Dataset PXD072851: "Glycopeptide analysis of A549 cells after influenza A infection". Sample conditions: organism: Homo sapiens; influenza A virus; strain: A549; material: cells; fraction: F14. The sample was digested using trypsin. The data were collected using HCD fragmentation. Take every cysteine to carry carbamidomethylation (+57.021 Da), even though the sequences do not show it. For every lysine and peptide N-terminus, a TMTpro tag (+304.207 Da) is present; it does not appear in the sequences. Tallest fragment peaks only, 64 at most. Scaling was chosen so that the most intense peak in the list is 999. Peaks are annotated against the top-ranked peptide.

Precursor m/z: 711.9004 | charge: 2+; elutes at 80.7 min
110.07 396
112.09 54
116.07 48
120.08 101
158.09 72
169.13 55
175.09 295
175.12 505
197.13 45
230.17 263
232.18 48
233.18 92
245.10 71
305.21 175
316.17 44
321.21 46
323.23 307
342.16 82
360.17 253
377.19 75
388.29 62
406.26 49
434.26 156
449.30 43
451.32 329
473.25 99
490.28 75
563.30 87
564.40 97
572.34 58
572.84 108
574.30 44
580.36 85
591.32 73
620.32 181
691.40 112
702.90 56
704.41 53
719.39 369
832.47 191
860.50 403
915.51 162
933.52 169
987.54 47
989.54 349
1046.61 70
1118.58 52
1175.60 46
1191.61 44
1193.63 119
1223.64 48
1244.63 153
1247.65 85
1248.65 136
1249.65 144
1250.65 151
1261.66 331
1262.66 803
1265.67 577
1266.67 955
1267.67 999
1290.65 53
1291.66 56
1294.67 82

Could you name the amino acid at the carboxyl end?
Residue: arginine (R).

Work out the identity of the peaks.
y1 at 175.12 | y2 at 377.19 | y3 at 490.28 | y4 at 591.32 | y5 at 704.41 | y7 at 860.50 | y8 at 989.54 | b1 at 434.26 | b2 at 563.30 | b3 at 620.32 | b4 at 719.39 | b5 at 832.47 | b6 at 933.52 | b7 at 1046.61 | y1-NH3 at 158.09 | y2-NH3 at 360.17 | y3-NH3 at 473.25 | y4-NH3 at 574.30 | b6-H2O at 915.51 | a1 at 406.26 | a4 at 691.40 | prec-H2O++ at 702.90 | R-NH3 immonium at 112.09 | tag ion at 305.21

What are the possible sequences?
EEGVLTLW[Oxidation]R
Confidence in the match: very likely, 90%

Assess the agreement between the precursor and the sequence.
The calculated m/z is 711.8992, so the error is +1.6 ppm.

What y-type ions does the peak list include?
y1, y2, y3, y4, y5, y7 and y8.

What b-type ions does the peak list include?
b1, b2, b3, b4, b5, b6 and b7.

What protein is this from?
Mitochondrial 2-oxoglutarate/malate carrier protein (SLC25A11, Q02978, Homo sapiens), residues 174 to 182.